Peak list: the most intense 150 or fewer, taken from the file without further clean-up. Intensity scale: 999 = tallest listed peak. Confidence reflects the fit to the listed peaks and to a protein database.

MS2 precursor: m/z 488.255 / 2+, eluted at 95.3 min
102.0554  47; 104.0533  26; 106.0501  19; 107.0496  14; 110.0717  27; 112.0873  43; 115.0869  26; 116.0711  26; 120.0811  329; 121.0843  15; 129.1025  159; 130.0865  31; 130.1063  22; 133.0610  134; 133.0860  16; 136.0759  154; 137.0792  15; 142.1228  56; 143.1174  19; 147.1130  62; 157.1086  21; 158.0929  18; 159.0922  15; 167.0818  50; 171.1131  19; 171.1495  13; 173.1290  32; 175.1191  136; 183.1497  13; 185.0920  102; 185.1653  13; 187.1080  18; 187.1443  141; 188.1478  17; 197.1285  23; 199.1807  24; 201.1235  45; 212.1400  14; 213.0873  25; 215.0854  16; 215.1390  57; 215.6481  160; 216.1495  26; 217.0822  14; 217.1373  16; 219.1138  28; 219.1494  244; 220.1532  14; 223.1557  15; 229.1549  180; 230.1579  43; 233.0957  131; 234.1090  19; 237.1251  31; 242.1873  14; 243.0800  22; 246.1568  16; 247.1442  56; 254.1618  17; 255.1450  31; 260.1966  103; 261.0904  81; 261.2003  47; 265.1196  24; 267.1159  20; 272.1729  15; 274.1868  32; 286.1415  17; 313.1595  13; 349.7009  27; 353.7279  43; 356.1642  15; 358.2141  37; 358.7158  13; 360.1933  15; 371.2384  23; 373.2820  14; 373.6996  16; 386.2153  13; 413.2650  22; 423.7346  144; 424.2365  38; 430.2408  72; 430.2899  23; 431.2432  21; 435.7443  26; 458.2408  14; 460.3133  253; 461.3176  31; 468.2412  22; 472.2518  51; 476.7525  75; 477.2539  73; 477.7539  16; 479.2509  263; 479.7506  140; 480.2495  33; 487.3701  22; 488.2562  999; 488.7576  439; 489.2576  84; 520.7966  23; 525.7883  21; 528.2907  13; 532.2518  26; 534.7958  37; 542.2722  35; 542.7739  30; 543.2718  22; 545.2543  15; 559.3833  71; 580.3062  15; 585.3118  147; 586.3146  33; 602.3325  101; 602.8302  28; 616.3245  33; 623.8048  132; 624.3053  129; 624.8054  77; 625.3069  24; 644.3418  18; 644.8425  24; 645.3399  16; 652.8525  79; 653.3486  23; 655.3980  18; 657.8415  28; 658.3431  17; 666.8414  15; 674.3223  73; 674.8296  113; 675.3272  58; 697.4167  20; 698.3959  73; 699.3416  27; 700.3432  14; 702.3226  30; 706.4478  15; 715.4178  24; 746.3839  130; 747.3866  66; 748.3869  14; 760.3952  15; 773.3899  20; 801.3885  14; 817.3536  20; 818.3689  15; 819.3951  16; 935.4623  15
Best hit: EMLGDRVR
Confidence in the match: 98%
Runners-up: nothing close
Mods: none | Formula: C39H70N14O13S | Calculated mass: 974.4967 Da | Observed mass: 974.495 Da
Labelled peaks:
102.0554 a1+
104.0533 imm. M
112.0873 imm. R-NH3
157.1086 y1-H2O+
158.0929 y1-NH3+
175.1191 y1+
233.0957 a2+
243.0800 b2-H2O+
261.0904 b2+
274.1868 y2+
286.1415 int(LGD)
349.7009 y6-NH3++
356.1642 b3-H2O+
358.2141 y6++
358.7158 y6++ M+1
413.2650 y3-NH3+
423.7346 y7++
424.2365 y7++ M+1
430.2899 y3+
479.2509 precursor-H2O++
479.7506 precursor-H2O++ M+1
480.2495 precursor-H2O++ M+2
488.2562 precursor++
488.7576 precursor++ M+1
489.2576 precursor++ M+2
528.2907 y4-NH3+
585.3118 y5-NH3+
586.3146 y5-NH3+ M+1
602.3325 y5+
697.4167 y6-H2O+
698.3959 y6-NH3+
702.3226 b6+
715.4178 y6+
801.3885 b7+

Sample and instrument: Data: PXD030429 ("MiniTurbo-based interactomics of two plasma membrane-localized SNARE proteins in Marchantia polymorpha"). Taxonomy: Marchantia polymorpha. The proteins had been digested by trypsin. These are HCD spectra acquired on Q Exactive.